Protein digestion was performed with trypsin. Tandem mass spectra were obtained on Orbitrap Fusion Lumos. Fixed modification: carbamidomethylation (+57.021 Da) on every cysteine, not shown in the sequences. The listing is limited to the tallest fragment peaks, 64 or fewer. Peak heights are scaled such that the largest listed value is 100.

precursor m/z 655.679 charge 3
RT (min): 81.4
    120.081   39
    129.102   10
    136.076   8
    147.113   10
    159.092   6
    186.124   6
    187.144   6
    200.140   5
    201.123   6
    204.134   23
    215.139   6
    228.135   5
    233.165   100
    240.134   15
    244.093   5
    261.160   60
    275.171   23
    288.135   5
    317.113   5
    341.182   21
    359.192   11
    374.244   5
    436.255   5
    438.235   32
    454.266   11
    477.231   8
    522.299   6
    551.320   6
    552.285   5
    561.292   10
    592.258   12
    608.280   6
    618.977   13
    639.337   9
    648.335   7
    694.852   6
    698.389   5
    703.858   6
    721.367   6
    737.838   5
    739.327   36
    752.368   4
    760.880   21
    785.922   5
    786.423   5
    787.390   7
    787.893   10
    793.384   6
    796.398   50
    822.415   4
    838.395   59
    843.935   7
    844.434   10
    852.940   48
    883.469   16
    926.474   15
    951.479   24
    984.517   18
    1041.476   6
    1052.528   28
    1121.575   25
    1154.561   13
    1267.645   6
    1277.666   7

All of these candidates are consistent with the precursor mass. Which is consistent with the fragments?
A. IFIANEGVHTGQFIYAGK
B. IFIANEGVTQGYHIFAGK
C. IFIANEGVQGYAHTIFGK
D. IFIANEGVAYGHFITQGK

A fits best. Counting the matched b and y ions gives 20 for A, 14 for B, 13 for C and 13 for D.

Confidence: almost certain, 99%
Matched peaks: 120.08 immonium F, 129.10 y1-H2O, 136.08 immonium Y, 147.11 y1, 186.12 y2-H2O, 204.13 y2, 233.17 a2, 244.09 int NE, 261.16 b2, 275.17 y3, 341.18 y6-NH3(2+), 374.24 b3, 438.24 y4, 551.32 y5, 552.29 y10-H2O(2+), 561.29 y10(2+), 639.34 y12(2+), 694.85 y13-H2O(2+), 698.39 y6, 703.86 y13(2+), 752.37 y14-NH3(2+), 760.88 y14(2+), 787.39 y15-H2O(2+), 787.89 y15-H2O(2+) isotope, 796.40 y15(2+), 843.94 y16-H2O(2+), 844.43 y16-NH3(2+), 852.94 y16(2+), 883.47 y8, 926.47 y17(2+), 984.52 y9, 1121.58 y10, 1267.65 b12, 1277.67 y12